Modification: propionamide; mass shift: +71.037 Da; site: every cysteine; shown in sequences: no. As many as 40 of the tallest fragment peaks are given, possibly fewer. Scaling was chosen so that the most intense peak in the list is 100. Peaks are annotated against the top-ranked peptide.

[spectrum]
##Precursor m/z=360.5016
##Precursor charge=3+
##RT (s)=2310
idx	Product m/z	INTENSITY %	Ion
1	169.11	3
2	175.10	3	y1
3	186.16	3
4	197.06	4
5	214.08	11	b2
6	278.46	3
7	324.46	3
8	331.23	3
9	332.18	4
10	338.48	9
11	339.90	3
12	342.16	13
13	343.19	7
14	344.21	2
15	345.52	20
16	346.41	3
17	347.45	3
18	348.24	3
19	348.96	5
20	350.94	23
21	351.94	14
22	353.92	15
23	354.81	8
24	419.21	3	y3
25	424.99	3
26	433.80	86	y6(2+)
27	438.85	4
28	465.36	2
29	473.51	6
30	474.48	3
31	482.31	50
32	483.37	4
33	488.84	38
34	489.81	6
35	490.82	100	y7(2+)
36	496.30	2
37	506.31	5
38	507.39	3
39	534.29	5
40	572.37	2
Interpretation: VNYFHEDR
Estimated probability: 0.99
Modifications: none; Formula: C48H66N14O15; Calculated monoisotopic mass: 1078.4832 Da; Error: -0.2 ppm; Organism: Clostridioides difficile; Observed mass: 1078.483 Da; Residues whose order the peaks leave open: Y3-H5, E6-D7

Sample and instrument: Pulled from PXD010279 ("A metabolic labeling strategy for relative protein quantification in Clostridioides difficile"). The sample is from Clostridioides difficile 630. Sample conditions: strain: 630Δerm; material: cells; extract: cytosolic protein fraction; medium: brain heart infusion (BHI) complex medium; time: late exponential phase; internal standard: 15N-labelled cells grown on 15N-CDCM. The digestion used trypsin. Instrument: LTQ Orbitrap Velos, CID. MS2 resolution: low (0.5 m/z tolerance).